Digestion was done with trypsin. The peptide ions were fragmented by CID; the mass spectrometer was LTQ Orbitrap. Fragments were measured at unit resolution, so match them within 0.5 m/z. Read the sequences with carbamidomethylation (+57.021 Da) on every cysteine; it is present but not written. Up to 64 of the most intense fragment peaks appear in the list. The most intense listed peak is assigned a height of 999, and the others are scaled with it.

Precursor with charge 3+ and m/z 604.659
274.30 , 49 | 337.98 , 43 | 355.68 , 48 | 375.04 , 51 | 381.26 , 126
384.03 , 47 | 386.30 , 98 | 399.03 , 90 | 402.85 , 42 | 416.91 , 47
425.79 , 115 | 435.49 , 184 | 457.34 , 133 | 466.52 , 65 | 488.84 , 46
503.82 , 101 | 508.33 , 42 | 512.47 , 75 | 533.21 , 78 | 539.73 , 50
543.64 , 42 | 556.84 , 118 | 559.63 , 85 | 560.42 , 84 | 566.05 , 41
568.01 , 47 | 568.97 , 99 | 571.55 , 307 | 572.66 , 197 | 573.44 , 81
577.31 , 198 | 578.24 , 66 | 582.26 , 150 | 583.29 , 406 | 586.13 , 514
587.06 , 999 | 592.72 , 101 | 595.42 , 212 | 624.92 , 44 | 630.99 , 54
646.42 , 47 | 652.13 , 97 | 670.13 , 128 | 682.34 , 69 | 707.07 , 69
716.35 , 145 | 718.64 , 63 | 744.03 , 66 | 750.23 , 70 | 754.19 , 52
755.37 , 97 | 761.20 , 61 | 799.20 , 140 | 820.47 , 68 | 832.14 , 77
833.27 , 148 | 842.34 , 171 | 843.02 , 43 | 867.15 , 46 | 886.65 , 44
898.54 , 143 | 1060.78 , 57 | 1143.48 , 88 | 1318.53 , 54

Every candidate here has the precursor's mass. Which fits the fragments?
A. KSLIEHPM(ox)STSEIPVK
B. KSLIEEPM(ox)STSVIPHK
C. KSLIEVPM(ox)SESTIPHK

Chosen: C (KSLIEVPM(ox)SESTIPHK). Totals of matched b and y ions: 6 for A, 10 for B and 14 for C.

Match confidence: 0.99
Peak identities: y3 = 381.26, b10-18^2+ = 556.84, b10^2+ = 566.05, y10^2+ or b5 = 571.55, y5-18 = 577.31, y5-18 iso1 = 578.24, y5 = 595.42, y6 = 682.34, b13^2+ = 716.35, y14^2+ = 799.20, y15^2+ = 842.34, y8 = 898.54